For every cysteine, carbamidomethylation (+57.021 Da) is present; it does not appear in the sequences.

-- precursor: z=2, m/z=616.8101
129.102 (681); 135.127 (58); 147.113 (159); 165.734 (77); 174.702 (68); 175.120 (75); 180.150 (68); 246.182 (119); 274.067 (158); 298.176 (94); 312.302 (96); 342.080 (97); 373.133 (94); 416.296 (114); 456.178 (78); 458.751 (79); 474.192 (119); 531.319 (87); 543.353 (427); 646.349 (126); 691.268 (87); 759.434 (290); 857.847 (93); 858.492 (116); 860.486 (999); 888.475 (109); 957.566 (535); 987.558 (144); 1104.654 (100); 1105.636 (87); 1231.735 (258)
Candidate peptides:
1) [+43.0058]-DDVTLDDIRK (likely)
What each peak is:
y1-H2O 129.10
y1 147.11
b2 274.07
b3 373.13
y3 416.30
b4-H2O 456.18
y4 531.32
y5 646.35
y6 759.43
y7 860.49

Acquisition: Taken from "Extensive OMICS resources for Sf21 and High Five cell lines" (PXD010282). Organisms in this study: Spodoptera frugiperda and Trichoplusia ni. Experimental condition: strain: High Five; material: cells; extract: tryptic peptides, high pH reversed-phase prefractionated; method: MaxQuant Andromeda peak list, HCD FTMS. Proteins were proteolysed with trypsin. Where isotope peaks gave a fragment's charge, it was converted to its singly charged m/z.